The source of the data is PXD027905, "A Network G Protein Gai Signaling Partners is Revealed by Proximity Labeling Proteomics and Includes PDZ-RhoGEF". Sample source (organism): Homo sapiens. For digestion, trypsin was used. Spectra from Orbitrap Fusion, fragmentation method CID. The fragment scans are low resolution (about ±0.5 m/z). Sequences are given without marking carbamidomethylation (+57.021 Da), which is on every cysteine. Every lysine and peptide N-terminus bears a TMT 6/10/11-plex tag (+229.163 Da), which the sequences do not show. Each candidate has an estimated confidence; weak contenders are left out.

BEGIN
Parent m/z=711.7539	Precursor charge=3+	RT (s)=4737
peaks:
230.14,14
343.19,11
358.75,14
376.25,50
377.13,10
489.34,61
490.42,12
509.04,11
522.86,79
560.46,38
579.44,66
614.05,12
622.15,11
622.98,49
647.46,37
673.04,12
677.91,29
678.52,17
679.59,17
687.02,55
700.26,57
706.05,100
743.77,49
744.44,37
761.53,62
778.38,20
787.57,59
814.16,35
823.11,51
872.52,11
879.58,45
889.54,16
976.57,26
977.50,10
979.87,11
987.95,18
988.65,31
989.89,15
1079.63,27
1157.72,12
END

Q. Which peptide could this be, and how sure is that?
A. KEAQELSQNSAIK
Posterior probability: 0.99

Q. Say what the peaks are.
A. 358.75 (b2^2), 376.25 (y1), 377.13 (y1 M+1), 489.34 (y2), 490.42 (y2 M+1), 522.86 (b5^2), 560.46 (y3), 579.44 (b6^2), 614.05 (b7-H2O^2), 622.98 (b7^2), 647.46 (y4), 677.91 (b8-H2O^2), 687.02 (b8^2), 706.05 (parent-H2O^3), 743.77 (b9^2), 761.53 (y5), 778.38 (b10-H2O^2), 787.57 (b3 or b10^2), 814.16 (b11-H2O^2), 823.11 (b11^2), 872.52 (y6-NH3), 879.58 (b12^2), 889.54 (y6), 976.57 (y7), 977.50 (y7 M+1), 1157.72 (b6)

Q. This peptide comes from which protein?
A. Nucleolar RNA helicase 2 (DDX21, Q9NR30), residues 449 to 461.

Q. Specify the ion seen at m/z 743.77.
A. The peak at m/z 743.77 comes from b9^2, that is, the first 9 residues (KEAQELSQN), charge 2+.

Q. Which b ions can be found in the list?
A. b2, b5, b6, b7, b8, b9, b11 and b12.

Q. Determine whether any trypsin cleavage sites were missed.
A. The peptide has 1, after K1.